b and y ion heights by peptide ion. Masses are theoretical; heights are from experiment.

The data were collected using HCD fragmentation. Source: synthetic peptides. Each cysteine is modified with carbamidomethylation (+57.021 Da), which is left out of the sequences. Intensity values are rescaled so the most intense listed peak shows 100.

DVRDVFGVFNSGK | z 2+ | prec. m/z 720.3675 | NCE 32
147.113 20 y1
204.134 38 y2
215.103 3 b2
291.166 47 y3
326.177 2 y6++
371.204 8 b3
395.198 4 b7++
405.209 26 y4
444.732 3 b8++
486.231 10 b4
518.267 2 b9++
552.278 32 y5
585.299 10 b5
613.320 6 y11++
618.804 4 b11++
651.346 3 y6
662.854 100 y12++
708.367 11 y7
732.367 14 b6
789.389 25 b7
855.436 9 y8
888.457 57 b8
954.504 4 y9
1035.526 39 b9
1069.531 6 y10
1149.569 23 b10
1236.601 10 b11
1293.622 13 b12

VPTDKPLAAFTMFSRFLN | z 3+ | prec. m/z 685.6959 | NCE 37
133.061 45 y1
197.128 20 b2
541.298 15 b5
636.346 37 y5
783.415 100 y6
893.509 23 b9
914.455 46 y7
1015.503 44 y8

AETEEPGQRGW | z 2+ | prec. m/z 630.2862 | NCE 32
201.087 16 b2
205.097 2 y1
262.119 2 y2
302.135 5 b3
350.680 8 y6++
418.220 4 y3
431.177 4 b4
530.246 1 y9++
546.278 1 y4
560.220 2 b5
603.300 5 y5
700.353 100 y6
829.395 20 y7
958.438 11 y8
998.454 1 b9
1059.485 14 y9

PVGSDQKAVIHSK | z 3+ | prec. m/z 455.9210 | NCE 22
147.113 2 y1
197.128 19 b2
234.145 6 y2
254.150 1 b3
327.700 6 y6++
341.182 1 b4
356.685 3 b7++
371.204 3 y3
391.748 4 y7++
392.203 7 b8++
441.738 3 b9++
455.777 77 y8++
484.288 7 y4
498.280 1 b10++
513.291 1 y9++
556.807 2 y10++
566.809 7 b11++
583.356 11 y5
584.267 4 b6
585.317 100 y11++
610.325 3 b12++
634.852 34 y12++
654.393 16 y6
712.362 3 b7
782.488 1 y7

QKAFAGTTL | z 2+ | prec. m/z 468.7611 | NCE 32
132.102 73 y1
233.150 100 y2
257.161 5 b2
328.198 12 b3
334.197 3 y3
352.690 2 b7++
403.214 3 b8++
462.256 1 y5
475.266 7 b4
546.303 5 b5
603.325 6 b6
704.373 14 b7
805.420 7 b8
808.456 3 y8